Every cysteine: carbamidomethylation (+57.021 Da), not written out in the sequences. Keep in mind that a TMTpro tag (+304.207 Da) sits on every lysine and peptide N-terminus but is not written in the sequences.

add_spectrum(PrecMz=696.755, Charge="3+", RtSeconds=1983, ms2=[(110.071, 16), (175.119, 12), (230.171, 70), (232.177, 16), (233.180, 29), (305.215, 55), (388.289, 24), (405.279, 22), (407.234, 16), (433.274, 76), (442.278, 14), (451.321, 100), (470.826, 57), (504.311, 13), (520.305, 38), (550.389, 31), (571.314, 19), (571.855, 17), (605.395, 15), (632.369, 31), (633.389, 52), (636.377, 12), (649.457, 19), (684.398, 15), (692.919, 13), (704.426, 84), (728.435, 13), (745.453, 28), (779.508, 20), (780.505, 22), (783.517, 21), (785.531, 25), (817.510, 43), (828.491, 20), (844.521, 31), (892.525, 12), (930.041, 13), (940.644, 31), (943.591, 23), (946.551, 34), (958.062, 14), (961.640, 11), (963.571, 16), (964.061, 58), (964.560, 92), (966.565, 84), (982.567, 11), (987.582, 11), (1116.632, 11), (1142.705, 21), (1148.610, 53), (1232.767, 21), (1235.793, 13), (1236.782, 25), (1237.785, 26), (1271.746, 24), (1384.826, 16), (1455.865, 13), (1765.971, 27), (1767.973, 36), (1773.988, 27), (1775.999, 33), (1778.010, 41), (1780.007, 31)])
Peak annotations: 451.32 y1; 704.43 b4; 433.27 b1; 470.83 y3²⁺; 305.22 cleaved tag; 1148.61 b8; 633.39 b3; 817.51 b5; 520.31 b2; 946.55 b6; 940.64 y3; 1271.75 y6; 405.28 a1; 1142.71 y5; 828.49 y10²⁺; 571.86 y5²⁺; 1384.83 y7; 684.40 y7-NH3²⁺; 605.40 a3; 692.92 y7²⁺; 1455.87 y8; 728.44 y8²⁺; 636.38 y6²⁺
Possible identities:
#1 QSLAIESDGKK (confidence 99%)
Elemental formula: C73[13C]21H161N17[15N]6O28
Monoisotopic mass: 2087.2408 Da
Backbone bonds with an ion: 8 of 10
Protein match: Phosphatidylcholine transfer protein (PCTP, Q9UKL6)
Location: 157-167
Protein's organism: Homo sapiens
Order taken from the database: S7-D8, G9-K10

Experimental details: Sample: Homo sapiens. The study extends TMTpro isobaric tagging to a 35-plex set by adding deuterium-containing reporter variants, normalising non-deuterated and deuterated channels as separate sub-plexes joined by a bridge channel. The approach was applied to compare protein expression between human cell lines and to a cysteine chemoproteomics experiment for compounds binding Pin1 cysteine-113. Protein cleavage by trypsin. Precursor fragmentation: HCD.